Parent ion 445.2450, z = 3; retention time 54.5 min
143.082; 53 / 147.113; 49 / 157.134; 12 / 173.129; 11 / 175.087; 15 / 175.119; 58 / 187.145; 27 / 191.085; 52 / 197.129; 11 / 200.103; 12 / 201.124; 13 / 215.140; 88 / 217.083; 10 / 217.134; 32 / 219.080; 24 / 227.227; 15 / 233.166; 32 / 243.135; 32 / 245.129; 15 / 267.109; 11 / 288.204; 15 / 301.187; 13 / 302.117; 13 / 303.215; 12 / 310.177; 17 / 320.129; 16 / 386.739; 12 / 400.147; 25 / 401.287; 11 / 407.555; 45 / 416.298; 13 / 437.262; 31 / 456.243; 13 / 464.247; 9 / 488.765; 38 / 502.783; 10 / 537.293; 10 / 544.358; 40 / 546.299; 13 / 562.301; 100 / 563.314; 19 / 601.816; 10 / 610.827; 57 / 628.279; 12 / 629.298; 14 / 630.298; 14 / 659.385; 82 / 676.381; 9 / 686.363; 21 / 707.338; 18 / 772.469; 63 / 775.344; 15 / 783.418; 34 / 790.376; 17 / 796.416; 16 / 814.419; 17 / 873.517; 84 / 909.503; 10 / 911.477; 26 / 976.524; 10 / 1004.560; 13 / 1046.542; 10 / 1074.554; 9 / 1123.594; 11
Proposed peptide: LESMTLDQLKR - 0.99
Mods: none | Molecular formula: C56H100N16O19S | Explained intensity: 43% | Bonds covered: 9 of 10 | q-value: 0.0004 | Protein: Vitellogenin 7 precursor (vtg7, A3KMS4) | Location: 828-838 | Precursor neutral mass: 1332.713 Da | Order taken from the database: L1-E2
Explained peaks: 175.119 is y1 | 191.085 is SM-CO internal | 215.140 is a2 | 217.083 is ES internal | 219.080 is SM internal | 243.135 is b2 | 302.117 is SMT-H2O internal | 303.215 is y2 | 320.129 is SMT internal | 386.739 is y6^2+ | 416.298 is y3 | 437.262 is y7^2+ | 502.783 is y8^2+ | 537.293 is y9-H2O^2+ | 544.358 is y4 | 546.299 is y9^2+ | 601.816 is y10-H2O^2+ | 659.385 is y5 | 772.469 is y6 | 873.517 is y7 | 1004.560 is y8 | 1074.554 is y9-NH3

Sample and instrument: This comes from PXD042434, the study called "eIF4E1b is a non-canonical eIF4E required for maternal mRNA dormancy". Sample origin: Danio rerio. The digest was prepared with trypsin. MS/MS fragmentation: HCD.